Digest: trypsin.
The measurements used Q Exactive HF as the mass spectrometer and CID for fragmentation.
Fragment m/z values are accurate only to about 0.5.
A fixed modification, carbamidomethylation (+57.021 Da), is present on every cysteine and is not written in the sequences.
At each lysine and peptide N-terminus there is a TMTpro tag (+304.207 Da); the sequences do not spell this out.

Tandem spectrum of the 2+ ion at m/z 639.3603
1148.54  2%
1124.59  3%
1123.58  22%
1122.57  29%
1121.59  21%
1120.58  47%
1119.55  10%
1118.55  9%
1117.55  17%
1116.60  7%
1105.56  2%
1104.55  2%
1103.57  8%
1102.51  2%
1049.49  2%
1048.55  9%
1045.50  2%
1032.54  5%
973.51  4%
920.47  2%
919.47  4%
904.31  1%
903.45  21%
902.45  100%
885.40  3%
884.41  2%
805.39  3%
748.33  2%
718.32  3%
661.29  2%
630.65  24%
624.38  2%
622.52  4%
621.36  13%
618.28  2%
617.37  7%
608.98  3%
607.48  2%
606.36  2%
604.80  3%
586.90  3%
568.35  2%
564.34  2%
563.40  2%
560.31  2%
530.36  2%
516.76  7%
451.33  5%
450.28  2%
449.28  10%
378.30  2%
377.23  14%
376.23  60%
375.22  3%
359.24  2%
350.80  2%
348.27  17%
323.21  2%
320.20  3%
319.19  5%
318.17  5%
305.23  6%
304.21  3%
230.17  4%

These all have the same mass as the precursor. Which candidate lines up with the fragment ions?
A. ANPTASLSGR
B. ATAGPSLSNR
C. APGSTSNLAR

Best fit: C
Matched b and y ions stand at 6 for A, 4 for B and 14 for C.

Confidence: very strong, 99%
Interpreted peaks: y3 = 359.24 | y9 = 902.45 | b1 = 376.23 | b3 = 530.36 | b4 = 617.37 | b5 = 718.32 | b7 = 919.47 | b8 = 1032.54 | b9 = 1103.57 | y9-H2O = 884.41 | y9-NH3 = 885.40 | a1 = 348.27 | parent-H2O++ = 630.65 | b1 M+1 = 377.23 | b4 M+1 = 618.28 | y9 M+1 = 903.45 | b7 M+1 = 920.47 | b9 M+1 = 1104.55